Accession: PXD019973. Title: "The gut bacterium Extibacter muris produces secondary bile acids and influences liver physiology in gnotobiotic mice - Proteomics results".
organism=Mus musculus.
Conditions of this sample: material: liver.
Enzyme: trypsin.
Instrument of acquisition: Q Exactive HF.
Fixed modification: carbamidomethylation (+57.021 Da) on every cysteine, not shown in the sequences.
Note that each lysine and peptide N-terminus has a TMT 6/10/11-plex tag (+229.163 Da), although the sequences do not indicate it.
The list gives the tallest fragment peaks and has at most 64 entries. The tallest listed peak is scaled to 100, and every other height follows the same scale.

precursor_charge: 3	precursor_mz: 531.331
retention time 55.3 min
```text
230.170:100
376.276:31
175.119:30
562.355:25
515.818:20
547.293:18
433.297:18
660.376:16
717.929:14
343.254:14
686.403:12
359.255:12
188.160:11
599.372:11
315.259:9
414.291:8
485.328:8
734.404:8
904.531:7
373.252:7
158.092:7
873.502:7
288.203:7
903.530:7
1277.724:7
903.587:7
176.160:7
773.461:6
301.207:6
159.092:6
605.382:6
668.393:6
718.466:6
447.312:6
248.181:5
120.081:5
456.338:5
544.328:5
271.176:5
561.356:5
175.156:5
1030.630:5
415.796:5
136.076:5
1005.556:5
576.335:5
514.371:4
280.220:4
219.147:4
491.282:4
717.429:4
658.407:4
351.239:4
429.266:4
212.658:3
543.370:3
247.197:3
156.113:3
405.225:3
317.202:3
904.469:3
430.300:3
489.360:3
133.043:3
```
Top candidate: KGTIGDWK
Conf.: 0.99
Intensity explained: 35%
Bonds covered: 5 of 7
Observed mass: 1590.971 Da
Assigned peaks:
```text
230.170:100 tag ion
376.276:31 y1
175.119:30 none
562.355:25 y2
515.818:20 b6++
547.293:18 none
433.297:18 none
660.376:16 none
717.929:14 none
343.254:14 none
686.403:12 none
359.255:12 none
188.160:11 none
599.372:11 none
315.259:9 none
414.291:8 none
485.328:8 none
734.404:8 y4
904.531:7 none
373.252:7 b3++
158.092:7 none
873.502:7 none
288.203:7 none
903.530:7 none
1277.724:7 none
903.587:7 none
176.160:7 none
773.461:6 none
301.207:6 none
159.092:6 imm(W)
605.382:6 none
668.393:6 none
718.466:6 none
447.312:6 none
248.181:5 none
120.081:5 none
456.338:5 none
544.328:5 none
271.176:5 none
561.356:5 none
175.156:5 none
1030.630:5 b6
415.796:5 none
136.076:5 none
1005.556:5 y7
576.335:5 none
514.371:4 none
280.220:4 none
219.147:4 none
491.282:4 none
717.429:4 none
658.407:4 none
351.239:4 none
429.266:4 none
212.658:3 none
543.370:3 none
247.197:3 none
156.113:3 none
405.225:3 none
317.202:3 none
904.469:3 none
430.300:3 none
489.360:3 none
133.043:3 none
```